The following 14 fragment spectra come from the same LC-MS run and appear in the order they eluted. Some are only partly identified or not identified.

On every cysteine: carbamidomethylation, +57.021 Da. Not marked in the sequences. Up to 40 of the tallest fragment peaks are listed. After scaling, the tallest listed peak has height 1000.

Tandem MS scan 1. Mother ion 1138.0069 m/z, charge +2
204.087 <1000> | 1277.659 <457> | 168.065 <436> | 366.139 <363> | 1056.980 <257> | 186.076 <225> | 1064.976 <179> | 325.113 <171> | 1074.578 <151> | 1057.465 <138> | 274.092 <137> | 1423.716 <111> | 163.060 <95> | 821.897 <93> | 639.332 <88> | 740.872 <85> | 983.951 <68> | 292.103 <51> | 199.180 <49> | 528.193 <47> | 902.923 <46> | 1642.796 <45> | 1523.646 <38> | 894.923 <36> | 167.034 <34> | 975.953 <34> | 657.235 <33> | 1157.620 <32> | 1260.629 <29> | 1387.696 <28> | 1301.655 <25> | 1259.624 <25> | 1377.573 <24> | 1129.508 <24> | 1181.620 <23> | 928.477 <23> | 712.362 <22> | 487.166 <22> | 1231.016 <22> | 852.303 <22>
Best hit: no reliable match

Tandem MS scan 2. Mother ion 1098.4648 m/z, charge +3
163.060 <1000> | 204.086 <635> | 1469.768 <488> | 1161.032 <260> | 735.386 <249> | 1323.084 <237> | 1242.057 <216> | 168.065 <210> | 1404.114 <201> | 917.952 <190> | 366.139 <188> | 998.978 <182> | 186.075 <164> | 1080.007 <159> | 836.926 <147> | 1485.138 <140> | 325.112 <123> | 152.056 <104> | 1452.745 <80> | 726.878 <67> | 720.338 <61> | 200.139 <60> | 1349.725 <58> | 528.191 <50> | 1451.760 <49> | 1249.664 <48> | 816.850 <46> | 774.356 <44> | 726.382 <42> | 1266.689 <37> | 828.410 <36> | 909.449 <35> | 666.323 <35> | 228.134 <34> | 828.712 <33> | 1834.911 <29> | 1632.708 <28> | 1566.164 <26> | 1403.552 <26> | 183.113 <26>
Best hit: no confident match

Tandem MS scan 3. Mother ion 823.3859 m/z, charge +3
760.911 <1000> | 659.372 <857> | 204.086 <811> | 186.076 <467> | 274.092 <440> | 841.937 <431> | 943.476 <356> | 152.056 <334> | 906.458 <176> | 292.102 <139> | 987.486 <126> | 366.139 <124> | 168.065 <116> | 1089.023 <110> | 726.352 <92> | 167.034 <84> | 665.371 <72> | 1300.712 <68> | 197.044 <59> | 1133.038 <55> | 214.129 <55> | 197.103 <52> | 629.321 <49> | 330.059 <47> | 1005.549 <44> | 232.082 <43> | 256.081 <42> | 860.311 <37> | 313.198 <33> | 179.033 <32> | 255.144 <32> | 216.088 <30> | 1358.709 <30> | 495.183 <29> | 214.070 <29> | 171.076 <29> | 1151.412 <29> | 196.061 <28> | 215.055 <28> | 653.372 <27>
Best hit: unknown

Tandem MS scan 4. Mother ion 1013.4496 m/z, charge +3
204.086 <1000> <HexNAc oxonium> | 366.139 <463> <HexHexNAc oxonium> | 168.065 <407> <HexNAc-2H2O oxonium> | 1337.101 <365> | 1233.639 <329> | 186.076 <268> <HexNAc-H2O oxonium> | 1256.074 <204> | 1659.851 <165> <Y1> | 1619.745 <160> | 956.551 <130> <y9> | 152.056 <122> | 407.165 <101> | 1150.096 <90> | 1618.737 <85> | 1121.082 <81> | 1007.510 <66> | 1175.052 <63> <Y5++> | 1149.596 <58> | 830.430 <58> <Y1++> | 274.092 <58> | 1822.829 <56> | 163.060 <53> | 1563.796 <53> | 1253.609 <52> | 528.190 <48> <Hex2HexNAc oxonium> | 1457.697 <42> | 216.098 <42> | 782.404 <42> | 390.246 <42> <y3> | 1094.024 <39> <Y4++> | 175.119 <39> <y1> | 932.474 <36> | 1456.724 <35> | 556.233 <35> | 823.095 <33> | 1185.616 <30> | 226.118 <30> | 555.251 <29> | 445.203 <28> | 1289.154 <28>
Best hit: LNGTDPIVAADSKR carrying about 1582 Da of N-glycan of unsettled composition
Confidence: fairly high
Lower-ranked matches: none

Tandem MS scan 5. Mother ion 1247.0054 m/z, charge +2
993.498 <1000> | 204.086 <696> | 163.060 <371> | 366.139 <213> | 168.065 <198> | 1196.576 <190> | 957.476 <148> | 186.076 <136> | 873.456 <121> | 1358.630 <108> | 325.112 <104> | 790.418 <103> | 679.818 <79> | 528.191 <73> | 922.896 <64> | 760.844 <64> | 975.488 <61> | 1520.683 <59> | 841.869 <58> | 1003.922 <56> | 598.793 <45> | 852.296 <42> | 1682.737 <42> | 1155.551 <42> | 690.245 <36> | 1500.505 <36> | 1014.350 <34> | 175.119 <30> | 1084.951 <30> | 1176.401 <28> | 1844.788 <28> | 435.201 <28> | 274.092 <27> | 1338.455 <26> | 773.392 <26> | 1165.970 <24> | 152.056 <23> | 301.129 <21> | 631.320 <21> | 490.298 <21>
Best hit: unassigned

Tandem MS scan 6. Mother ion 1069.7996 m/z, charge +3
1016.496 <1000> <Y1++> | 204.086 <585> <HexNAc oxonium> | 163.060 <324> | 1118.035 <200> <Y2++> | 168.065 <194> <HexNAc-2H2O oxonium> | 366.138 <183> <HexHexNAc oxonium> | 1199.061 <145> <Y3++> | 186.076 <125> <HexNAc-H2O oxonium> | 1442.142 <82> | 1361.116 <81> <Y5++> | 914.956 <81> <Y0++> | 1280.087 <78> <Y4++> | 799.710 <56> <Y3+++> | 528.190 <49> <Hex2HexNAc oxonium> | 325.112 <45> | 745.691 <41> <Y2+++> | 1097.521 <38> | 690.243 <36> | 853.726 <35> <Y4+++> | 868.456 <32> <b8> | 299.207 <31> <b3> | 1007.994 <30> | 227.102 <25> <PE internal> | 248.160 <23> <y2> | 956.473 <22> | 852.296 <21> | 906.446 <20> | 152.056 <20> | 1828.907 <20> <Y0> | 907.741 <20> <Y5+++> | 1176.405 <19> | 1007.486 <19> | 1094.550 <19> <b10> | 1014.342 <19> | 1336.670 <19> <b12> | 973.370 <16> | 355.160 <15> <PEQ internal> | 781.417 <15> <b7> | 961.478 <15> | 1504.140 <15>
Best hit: KGLPEQQSPELEN[+1378.4757]MTK
Confidence: fairly high
Lower-ranked matches: none

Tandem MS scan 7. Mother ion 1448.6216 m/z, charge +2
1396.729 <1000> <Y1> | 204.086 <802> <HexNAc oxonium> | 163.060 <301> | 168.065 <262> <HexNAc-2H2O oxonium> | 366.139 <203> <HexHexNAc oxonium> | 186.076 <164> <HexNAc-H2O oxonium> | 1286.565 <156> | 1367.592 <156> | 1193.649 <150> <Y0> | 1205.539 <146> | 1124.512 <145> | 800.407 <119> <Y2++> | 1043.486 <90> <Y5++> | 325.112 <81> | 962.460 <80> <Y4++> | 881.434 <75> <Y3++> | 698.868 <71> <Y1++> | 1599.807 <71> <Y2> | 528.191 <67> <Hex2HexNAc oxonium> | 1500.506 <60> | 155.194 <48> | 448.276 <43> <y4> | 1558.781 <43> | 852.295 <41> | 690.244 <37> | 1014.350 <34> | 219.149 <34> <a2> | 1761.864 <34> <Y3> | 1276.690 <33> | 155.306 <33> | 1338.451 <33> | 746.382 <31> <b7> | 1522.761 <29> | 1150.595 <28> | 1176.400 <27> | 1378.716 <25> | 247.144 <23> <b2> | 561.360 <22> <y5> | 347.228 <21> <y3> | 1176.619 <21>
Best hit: VFGSQN[+1702.5813]LTTVK
Confidence: fairly high
Lower-ranked matches: none

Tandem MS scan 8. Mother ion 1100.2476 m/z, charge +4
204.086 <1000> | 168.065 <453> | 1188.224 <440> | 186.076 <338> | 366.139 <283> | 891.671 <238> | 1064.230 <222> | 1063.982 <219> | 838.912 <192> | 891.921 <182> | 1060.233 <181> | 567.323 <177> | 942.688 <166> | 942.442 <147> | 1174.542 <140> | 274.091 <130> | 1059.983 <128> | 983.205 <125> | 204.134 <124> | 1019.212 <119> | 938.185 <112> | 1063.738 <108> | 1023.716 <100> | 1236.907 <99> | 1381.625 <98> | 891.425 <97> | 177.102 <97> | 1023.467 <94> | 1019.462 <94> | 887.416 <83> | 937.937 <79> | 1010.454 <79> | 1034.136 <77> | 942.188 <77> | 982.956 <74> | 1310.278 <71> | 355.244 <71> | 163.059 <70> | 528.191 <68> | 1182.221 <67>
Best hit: unassigned

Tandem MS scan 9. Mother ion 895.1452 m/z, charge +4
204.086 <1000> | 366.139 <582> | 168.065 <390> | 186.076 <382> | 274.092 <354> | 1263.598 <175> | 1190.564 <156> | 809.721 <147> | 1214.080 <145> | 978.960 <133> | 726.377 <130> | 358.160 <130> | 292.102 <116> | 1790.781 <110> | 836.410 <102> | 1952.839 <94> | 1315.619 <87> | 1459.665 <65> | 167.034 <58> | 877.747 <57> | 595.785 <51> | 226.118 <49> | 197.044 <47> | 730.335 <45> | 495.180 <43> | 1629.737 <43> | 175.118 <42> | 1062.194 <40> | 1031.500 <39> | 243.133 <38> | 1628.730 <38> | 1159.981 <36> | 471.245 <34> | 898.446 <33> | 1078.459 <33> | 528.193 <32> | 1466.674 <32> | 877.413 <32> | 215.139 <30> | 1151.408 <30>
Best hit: no confident match

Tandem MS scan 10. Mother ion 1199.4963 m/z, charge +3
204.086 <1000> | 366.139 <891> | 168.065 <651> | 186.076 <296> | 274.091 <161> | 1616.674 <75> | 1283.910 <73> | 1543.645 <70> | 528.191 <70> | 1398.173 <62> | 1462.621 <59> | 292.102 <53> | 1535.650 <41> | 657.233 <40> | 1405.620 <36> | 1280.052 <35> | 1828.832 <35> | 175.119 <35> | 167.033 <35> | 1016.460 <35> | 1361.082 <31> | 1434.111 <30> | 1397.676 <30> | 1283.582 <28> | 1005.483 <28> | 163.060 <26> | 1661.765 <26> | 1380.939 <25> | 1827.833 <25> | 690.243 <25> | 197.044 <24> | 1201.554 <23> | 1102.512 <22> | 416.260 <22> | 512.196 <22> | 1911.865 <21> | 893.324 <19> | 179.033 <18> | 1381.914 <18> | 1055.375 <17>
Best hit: not identified

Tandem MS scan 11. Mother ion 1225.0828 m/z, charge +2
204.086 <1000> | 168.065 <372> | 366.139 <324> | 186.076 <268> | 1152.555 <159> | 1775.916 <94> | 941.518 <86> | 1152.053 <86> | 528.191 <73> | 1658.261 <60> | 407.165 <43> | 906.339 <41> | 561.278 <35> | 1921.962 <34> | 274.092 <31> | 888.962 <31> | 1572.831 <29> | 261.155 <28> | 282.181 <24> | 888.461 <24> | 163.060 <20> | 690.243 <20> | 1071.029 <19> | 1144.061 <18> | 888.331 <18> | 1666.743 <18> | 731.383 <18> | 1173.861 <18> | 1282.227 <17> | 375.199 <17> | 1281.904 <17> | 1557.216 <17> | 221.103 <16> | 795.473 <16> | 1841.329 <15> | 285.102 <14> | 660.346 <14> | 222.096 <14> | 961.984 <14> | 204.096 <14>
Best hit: none found

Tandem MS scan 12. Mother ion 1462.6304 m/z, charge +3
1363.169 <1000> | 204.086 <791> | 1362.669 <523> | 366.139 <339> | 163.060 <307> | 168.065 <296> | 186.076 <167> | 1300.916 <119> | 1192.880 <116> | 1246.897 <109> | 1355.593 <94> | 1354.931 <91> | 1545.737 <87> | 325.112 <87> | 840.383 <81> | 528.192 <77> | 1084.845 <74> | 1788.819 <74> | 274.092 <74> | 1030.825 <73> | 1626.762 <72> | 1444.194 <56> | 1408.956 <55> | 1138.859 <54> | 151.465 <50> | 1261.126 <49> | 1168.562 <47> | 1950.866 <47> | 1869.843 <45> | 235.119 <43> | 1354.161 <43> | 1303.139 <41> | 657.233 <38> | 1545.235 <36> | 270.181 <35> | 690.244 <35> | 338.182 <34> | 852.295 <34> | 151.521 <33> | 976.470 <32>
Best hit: not identified

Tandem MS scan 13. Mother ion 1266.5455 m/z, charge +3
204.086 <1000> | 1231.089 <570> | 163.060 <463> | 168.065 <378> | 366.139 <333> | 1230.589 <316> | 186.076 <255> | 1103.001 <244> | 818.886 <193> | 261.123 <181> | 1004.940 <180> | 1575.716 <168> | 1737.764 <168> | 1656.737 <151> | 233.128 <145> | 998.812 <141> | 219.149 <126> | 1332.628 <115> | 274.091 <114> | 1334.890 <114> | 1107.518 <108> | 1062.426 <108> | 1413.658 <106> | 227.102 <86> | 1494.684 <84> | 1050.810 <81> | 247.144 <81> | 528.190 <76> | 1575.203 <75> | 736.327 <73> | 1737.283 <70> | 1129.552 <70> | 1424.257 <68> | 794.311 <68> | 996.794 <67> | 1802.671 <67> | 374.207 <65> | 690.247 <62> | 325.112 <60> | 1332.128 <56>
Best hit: unassigned

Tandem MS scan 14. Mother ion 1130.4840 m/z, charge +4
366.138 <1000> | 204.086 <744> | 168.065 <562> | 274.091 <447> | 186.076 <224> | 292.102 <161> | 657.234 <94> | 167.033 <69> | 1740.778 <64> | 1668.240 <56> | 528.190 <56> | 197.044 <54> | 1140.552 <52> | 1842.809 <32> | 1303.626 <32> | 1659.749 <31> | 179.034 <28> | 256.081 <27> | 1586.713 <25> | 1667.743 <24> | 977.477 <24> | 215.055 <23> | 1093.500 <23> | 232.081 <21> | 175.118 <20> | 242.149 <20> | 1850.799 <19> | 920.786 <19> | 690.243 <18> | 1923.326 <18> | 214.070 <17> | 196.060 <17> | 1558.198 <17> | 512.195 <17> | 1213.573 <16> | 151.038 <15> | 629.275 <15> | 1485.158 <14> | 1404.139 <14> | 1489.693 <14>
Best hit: no reliable match

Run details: Proteins were subjected to digestion with trypsin. MS2 fragmentation method: HCD.